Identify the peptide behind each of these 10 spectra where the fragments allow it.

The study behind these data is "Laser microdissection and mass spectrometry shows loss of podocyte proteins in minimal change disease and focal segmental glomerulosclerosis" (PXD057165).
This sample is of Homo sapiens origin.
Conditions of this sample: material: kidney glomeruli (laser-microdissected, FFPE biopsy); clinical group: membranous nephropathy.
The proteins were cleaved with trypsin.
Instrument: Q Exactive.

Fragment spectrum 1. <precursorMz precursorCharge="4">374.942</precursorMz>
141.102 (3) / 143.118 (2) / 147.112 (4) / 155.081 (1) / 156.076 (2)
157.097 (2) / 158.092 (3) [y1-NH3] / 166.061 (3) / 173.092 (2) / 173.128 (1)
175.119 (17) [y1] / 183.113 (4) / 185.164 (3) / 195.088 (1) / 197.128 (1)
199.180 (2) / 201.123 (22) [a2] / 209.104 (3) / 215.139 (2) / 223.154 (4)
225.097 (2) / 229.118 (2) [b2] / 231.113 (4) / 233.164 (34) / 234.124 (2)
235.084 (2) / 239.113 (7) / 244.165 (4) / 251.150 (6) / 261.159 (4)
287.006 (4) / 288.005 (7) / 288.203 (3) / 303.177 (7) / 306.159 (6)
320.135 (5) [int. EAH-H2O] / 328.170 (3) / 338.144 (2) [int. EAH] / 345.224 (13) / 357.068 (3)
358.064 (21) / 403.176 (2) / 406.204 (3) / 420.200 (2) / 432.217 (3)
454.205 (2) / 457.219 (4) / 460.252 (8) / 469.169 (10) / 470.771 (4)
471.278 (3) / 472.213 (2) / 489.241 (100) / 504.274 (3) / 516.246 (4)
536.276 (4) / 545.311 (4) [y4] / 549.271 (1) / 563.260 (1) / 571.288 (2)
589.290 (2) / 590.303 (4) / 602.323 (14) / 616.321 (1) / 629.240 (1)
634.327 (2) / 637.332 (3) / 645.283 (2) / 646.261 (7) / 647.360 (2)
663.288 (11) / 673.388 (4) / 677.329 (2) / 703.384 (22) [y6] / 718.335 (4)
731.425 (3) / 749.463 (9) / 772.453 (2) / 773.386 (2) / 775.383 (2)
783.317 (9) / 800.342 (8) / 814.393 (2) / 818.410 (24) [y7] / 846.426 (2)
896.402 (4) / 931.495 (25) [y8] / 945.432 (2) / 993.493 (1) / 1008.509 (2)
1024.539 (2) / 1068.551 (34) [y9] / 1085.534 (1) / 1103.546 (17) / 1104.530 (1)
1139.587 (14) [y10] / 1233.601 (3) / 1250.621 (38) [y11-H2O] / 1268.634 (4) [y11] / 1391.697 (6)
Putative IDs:
1. DLEAHIDSANK(+14.02)NR | 55%

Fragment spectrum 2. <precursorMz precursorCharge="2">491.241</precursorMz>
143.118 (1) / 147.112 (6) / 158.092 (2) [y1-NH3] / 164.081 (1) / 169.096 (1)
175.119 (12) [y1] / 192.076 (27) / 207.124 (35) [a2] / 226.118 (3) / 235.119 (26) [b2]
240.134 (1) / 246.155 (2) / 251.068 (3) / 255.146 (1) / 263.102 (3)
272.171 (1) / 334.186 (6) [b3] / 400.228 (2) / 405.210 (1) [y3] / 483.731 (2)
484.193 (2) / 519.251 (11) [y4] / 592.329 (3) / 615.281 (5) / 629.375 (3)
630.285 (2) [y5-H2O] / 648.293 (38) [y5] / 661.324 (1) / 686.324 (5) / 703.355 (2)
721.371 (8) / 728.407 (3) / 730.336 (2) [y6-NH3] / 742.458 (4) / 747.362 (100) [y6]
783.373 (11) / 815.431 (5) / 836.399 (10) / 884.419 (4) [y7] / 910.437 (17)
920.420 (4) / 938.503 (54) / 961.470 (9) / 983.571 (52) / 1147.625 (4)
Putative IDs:
1. (+26.02)-AHVENTER | 80%

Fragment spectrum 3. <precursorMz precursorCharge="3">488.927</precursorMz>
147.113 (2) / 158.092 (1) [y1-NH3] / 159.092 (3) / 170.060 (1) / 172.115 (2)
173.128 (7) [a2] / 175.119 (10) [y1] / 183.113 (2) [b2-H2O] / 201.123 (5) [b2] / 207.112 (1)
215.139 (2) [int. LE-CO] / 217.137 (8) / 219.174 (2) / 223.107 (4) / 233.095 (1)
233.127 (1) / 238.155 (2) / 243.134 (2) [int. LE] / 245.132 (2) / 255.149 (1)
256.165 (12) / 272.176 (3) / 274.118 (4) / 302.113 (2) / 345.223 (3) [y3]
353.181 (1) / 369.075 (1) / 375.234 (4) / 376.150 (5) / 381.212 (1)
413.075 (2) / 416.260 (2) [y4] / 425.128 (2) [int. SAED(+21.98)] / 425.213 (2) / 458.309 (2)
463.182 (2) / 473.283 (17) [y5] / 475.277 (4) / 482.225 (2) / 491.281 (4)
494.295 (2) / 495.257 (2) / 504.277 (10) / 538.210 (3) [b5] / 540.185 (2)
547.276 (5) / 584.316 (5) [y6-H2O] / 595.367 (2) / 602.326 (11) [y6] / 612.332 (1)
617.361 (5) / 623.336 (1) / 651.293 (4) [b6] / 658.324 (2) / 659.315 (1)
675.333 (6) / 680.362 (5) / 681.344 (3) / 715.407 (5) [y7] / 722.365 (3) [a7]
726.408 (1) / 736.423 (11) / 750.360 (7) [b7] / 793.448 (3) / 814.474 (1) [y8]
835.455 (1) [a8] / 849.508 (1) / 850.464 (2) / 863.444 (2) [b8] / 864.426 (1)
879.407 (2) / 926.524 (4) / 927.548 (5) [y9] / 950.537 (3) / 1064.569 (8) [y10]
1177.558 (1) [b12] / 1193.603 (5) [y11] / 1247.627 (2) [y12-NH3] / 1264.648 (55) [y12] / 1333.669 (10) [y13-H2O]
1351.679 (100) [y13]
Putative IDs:
1. LSAEDLVLEGAGLR plus a sodium ion in place of a proton (+21.982 Da), site not determined | 90%
Source protein: Laminin subunit gamma-1 (LAMC1, P11047)

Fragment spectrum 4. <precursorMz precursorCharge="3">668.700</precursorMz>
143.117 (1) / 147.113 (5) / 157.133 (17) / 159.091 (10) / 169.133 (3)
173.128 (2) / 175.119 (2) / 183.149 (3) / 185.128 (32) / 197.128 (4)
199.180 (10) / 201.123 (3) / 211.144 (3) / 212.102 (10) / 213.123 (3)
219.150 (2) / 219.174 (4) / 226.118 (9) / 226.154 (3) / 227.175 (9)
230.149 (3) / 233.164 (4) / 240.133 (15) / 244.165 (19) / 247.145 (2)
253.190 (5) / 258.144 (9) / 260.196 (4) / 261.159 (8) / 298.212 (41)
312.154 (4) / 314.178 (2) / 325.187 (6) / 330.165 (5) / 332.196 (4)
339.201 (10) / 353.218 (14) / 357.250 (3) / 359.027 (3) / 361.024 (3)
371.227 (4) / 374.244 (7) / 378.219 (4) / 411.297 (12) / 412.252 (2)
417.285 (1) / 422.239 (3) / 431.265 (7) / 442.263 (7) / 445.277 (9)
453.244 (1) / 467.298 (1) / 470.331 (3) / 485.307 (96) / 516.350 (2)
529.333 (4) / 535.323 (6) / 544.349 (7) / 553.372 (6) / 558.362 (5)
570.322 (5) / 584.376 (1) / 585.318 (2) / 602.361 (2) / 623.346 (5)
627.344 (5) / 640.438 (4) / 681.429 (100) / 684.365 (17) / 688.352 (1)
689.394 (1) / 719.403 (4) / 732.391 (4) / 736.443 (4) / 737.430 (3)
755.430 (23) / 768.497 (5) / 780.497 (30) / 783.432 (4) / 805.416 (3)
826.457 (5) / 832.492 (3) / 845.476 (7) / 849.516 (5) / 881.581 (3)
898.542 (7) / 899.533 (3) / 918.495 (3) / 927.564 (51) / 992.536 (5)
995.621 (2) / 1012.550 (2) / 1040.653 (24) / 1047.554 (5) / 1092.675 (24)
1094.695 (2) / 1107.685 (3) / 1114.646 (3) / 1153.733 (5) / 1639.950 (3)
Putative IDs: not identified

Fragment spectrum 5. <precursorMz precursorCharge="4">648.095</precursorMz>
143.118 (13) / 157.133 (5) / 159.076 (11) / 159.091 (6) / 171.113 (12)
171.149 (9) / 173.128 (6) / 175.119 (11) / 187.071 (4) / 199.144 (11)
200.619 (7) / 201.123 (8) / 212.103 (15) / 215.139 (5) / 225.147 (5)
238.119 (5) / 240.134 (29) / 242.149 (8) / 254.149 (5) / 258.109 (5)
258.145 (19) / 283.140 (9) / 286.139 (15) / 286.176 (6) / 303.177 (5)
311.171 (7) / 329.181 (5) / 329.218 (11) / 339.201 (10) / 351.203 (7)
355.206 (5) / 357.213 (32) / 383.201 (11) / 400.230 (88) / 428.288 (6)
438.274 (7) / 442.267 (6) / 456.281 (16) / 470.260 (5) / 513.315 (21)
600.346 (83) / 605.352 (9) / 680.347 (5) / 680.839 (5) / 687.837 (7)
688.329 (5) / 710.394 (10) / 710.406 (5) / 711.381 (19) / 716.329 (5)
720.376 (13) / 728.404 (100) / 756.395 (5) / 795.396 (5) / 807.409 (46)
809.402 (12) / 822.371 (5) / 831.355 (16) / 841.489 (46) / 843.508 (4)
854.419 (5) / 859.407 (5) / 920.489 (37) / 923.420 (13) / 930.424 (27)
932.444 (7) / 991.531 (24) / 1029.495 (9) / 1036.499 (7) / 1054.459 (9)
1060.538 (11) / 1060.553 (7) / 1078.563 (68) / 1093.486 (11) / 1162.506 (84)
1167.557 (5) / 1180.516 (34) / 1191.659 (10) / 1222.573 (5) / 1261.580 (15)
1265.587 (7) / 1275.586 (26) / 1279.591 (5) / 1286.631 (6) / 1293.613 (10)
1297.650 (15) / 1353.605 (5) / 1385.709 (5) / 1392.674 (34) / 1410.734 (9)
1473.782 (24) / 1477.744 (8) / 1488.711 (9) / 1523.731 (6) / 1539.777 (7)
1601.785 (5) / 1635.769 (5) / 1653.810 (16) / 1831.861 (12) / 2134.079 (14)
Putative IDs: unknown

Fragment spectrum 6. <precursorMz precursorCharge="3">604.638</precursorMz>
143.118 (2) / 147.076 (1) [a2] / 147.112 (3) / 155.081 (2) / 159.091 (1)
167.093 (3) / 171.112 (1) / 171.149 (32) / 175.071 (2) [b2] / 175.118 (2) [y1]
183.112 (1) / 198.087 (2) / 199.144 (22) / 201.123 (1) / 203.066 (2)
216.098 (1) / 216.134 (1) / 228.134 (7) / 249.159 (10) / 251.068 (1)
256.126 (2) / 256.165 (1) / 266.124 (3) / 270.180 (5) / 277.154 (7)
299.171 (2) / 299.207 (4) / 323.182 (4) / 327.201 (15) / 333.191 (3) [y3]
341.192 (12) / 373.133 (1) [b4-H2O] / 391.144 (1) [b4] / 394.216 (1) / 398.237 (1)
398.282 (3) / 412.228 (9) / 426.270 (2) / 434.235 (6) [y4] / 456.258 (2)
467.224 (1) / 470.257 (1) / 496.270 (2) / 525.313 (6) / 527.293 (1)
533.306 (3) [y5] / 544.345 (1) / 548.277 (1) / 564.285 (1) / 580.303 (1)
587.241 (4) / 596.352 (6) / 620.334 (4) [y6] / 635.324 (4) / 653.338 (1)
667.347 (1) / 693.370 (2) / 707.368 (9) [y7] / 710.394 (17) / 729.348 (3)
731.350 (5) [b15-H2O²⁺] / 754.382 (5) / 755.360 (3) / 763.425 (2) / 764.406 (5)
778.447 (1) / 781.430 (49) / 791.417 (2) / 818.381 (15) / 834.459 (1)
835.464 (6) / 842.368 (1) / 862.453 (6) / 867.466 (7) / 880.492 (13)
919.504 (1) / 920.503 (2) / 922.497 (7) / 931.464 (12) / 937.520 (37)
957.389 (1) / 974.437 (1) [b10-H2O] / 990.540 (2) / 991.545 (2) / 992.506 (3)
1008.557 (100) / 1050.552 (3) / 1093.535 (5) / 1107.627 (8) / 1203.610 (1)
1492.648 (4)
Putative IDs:
1. SSDTISKN(+0.98)GTLSSVTSAR | 90%
Source protein: Endothelial cell-selective adhesion molecule (ESAM, Q96AP7)

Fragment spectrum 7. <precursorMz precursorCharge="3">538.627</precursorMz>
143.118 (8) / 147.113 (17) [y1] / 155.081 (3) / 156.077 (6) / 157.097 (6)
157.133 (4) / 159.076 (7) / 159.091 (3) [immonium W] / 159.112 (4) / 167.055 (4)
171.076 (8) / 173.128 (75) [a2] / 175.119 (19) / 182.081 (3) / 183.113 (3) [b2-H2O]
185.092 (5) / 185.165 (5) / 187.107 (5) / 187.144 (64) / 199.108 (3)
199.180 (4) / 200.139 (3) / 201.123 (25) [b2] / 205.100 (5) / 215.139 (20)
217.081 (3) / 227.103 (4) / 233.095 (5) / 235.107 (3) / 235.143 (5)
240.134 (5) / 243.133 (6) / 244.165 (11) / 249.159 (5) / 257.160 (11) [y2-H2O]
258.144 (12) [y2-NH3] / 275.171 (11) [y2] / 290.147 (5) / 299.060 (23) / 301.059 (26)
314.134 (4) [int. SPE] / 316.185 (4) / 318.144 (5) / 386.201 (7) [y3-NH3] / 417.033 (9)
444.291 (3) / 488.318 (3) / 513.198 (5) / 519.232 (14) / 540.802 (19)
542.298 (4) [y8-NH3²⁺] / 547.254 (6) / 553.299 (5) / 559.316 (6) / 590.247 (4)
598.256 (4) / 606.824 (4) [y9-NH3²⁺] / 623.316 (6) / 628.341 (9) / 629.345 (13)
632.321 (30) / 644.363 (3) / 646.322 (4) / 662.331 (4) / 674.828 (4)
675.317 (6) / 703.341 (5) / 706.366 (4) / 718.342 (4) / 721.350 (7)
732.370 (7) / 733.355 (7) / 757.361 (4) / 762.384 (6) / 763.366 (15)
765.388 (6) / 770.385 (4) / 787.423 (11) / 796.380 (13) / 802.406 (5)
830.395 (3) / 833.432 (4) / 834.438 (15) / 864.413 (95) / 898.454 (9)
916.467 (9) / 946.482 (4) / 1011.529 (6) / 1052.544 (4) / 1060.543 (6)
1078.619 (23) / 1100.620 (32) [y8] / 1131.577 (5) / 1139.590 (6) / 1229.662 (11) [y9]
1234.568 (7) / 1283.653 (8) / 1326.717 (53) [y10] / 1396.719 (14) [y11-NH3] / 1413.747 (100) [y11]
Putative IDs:
1. SISPEWK(+14.02)QQLQQK | 85%
Source protein: Unconventional myosin-Ic (MYO1C, O00159)

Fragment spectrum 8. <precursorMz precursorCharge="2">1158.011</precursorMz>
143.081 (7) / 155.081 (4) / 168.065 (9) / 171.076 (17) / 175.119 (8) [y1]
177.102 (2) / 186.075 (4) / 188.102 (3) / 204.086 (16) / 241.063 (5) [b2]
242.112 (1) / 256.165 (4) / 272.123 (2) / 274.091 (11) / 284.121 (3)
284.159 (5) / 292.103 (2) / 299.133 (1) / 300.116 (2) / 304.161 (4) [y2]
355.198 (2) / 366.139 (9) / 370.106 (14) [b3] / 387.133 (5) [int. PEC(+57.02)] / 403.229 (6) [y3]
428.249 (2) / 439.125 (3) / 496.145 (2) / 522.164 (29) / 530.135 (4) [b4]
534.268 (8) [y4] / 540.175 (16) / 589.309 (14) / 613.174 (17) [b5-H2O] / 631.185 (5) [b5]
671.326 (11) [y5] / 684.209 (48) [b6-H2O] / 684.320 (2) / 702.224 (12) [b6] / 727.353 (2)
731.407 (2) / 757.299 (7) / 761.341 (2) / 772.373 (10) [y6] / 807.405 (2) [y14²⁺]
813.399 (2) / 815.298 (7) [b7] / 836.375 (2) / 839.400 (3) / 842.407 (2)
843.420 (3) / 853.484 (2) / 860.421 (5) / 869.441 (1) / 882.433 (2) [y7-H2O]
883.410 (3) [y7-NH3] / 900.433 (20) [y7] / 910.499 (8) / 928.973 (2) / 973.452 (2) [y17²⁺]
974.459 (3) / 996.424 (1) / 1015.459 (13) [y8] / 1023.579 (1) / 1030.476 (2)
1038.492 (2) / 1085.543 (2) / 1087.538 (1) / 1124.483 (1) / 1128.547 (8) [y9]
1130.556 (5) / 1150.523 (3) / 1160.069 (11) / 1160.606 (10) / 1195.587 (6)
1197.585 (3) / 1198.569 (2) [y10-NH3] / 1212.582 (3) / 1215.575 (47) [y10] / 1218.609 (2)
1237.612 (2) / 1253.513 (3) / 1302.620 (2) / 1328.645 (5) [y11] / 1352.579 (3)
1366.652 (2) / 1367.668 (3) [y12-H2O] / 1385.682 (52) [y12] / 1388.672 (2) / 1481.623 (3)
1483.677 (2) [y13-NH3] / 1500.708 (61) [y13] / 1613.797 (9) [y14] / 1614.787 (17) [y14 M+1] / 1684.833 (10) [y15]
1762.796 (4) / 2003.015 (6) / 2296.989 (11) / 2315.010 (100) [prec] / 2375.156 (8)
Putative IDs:
1. C(+39.99)PEC(+57.02)TAIDGLSLDQTHMVER | 75%

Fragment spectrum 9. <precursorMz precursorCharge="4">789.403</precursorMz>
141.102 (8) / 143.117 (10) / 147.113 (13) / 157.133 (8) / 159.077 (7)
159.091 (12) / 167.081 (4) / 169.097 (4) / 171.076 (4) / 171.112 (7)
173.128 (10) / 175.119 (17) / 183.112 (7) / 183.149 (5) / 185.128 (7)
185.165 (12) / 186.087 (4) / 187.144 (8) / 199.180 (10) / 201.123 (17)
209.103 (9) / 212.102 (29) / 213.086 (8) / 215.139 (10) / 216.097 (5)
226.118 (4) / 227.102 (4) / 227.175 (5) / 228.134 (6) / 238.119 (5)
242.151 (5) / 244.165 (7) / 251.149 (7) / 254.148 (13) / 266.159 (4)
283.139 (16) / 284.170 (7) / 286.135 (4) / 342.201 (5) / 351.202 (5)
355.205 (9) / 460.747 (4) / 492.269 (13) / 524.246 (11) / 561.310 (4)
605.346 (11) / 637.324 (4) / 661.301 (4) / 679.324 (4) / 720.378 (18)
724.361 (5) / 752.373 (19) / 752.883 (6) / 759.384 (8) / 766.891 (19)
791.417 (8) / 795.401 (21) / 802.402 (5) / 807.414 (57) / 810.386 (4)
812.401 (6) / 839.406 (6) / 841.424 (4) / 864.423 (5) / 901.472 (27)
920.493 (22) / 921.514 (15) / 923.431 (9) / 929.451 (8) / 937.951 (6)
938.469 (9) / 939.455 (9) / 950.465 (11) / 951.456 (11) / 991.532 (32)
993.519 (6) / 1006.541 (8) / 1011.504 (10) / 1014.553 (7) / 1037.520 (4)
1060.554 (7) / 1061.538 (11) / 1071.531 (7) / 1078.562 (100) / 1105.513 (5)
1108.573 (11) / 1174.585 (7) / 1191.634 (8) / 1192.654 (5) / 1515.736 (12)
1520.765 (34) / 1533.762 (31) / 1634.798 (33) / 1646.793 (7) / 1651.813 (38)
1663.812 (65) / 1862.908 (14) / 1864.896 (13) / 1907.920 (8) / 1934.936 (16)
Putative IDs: not identified

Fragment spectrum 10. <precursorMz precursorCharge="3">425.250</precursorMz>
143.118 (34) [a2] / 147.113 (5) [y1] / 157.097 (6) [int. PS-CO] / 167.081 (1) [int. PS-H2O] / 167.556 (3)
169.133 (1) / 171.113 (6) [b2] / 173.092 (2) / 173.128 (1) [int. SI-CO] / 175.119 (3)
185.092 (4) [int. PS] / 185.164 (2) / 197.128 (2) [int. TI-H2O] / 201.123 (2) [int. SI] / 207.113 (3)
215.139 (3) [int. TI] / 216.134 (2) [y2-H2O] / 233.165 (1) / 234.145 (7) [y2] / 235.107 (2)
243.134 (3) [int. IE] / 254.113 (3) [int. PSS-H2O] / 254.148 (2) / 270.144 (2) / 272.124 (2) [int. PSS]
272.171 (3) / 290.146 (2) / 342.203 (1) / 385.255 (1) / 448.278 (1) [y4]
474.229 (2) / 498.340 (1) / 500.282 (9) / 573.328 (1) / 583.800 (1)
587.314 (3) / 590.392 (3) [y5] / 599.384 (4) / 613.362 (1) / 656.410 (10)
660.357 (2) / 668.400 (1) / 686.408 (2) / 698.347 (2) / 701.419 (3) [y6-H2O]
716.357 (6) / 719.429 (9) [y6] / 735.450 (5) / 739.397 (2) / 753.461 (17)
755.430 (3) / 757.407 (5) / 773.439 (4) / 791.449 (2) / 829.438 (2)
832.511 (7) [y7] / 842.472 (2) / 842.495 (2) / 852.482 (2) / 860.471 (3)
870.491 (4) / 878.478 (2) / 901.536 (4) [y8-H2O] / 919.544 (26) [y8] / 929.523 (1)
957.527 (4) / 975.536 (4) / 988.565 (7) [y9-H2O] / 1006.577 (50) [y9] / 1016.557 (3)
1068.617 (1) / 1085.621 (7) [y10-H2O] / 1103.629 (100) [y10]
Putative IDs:
1. GLPSSIEK(+14.02)TISK | 85%
Source protein: Immunoglobulin heavy constant gamma 4 (IGHG4, P01861)